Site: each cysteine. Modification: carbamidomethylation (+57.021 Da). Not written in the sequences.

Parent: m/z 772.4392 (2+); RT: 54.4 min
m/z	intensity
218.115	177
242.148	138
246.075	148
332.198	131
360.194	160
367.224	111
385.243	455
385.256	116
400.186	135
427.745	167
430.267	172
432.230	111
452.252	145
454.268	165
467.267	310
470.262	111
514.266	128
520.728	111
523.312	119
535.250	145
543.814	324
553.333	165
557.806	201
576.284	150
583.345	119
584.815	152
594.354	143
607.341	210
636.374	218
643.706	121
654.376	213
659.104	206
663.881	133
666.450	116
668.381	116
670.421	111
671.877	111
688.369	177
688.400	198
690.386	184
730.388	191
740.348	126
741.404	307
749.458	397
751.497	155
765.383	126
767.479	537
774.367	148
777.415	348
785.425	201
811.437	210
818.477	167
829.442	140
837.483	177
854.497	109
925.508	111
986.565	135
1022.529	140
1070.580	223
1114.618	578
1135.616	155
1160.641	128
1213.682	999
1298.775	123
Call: LGLTPATISPYVIQA
Match confidence: 99%
PTMs: none | Theoretical neutral mass: 1542.8657 Da | Matched intensity: 38% | Protein: Methylglutaconyl-CoA hydratase (CCNA_02251, A0A0H3CA75) | Protein positions: 156-170 | Protein's organism: Caulobacter vibrioides | Peptide ends: one end was not made by the enzyme | Residues whose order the peaks leave open: L1-T4, P5-A6, P10-Y11, Q14-A15
Annotation:
218.115 → y2+
360.194 → internal-PYV
385.243 → b4+
430.267 → y4+
470.262 → internal-PATIS
553.333 → b6+
636.374 → b7-H2O+
654.376 → b7+
690.386 → y6+
749.458 → b8-H2O+
767.479 → b8+
777.415 → y7+
854.497 → b9+
1114.618 → b11+
1213.682 → b12+

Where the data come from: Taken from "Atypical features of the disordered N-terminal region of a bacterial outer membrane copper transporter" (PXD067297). The sample analysed here came from Caulobacter vibrioides NA1000. Cleaved with trypsin. Measured on timsTOF Pro.